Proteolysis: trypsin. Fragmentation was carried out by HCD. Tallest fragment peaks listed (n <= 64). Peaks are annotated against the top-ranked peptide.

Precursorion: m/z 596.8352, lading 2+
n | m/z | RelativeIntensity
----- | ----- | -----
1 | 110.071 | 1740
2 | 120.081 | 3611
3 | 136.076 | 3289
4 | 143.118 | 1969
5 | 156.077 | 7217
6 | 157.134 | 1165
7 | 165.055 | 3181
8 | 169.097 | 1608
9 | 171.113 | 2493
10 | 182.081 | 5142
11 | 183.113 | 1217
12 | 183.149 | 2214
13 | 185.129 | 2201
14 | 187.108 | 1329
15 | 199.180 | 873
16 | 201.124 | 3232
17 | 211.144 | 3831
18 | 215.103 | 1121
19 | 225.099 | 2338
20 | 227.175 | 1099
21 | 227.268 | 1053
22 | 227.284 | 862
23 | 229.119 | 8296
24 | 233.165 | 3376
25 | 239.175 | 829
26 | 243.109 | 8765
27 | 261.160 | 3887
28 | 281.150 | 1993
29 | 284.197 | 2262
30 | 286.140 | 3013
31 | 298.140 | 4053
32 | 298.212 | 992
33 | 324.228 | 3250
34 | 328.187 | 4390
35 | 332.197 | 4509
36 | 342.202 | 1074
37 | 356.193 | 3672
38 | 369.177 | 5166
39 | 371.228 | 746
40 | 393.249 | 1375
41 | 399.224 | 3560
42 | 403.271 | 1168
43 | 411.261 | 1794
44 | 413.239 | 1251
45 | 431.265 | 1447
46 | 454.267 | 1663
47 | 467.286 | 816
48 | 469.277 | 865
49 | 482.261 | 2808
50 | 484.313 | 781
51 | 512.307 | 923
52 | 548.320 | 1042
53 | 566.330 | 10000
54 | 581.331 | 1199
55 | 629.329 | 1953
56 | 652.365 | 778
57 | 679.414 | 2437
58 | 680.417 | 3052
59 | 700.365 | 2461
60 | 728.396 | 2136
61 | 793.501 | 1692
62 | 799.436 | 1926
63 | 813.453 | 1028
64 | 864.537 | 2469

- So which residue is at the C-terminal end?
  Y, tyrosine.

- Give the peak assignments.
  y1 182.081, y2 281.150, b2 261.160, b3 332.197, b4 431.265, b7 728.396, b8 799.436, a2 233.165, a4 403.271, imm(F) 120.081, imm(Y) 136.076

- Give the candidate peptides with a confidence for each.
  FLAVPAEALVY
Certainty: high

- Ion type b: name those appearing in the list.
  b2, b3, b4, b7 and b8.

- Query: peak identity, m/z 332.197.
  m/z 332.197 is labelled b3, which refers to the first 3 residues (FLA), charge 1+.

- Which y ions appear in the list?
  y1 and y2.